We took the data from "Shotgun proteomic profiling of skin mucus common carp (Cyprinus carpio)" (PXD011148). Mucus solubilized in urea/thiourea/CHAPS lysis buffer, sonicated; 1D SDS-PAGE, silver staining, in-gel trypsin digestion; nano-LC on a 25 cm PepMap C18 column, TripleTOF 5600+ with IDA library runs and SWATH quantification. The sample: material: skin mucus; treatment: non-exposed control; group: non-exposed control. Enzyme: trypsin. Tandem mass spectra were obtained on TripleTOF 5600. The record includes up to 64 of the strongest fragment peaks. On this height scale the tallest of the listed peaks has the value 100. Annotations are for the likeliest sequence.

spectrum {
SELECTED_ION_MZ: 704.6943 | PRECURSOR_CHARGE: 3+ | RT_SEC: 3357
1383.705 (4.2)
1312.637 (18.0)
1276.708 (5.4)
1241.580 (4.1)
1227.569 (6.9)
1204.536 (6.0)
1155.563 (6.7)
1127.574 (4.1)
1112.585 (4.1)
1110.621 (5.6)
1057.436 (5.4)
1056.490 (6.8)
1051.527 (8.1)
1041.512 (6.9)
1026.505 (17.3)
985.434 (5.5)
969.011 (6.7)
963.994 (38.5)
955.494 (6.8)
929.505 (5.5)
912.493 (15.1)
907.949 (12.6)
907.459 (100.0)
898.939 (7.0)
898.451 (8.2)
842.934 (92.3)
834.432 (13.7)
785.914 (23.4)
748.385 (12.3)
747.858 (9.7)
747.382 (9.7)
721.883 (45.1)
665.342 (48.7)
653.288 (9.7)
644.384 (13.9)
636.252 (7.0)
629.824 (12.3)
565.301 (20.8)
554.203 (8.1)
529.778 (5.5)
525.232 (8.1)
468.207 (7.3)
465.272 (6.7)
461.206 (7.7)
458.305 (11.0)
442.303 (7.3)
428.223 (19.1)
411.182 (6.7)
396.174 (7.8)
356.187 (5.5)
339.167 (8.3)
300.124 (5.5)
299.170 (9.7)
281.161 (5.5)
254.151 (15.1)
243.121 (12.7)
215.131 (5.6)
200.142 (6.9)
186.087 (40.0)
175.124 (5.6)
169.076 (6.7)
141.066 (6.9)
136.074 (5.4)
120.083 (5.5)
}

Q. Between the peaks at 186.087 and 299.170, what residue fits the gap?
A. The residue matching the gap of 113.083 is leucine or isoleucine (L/I), residue mass 113.084.

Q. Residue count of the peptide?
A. 19 residues.

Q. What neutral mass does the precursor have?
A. The value is 2111.061 Da, the product of (m/z − 1.00728) and 3.

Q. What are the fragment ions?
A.
y4 458.31
y6 644.38
y8 929.51
y9^2+ 529.78
y10^2+ 565.30
y11^2+ 629.82
y12^2+ 665.34
y13^2+ 721.88
y14^2+ 785.91
y15^2+ 842.93
y16^2+ 907.46
y17^2+ 963.99
b2 186.09
b3 299.17
y8-17 912.49
y9-17 1041.51
y10-17 1112.59
y12-17 1312.64
y15-17^2+ 834.43
y16-18^2+ 898.45
y16-17^2+ 898.94
y17-17^2+ 955.49
b3-18 281.16
b4-17 411.18
b5-17 525.23
b6-17 653.29

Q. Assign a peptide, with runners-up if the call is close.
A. ANLENQIAEAEERGELAVR
Confidence: 99%
Could also be: -

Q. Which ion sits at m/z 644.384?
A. At m/z 644.384 the ion is y6, which denotes the last 6 residues (GELAVR), charge 1+.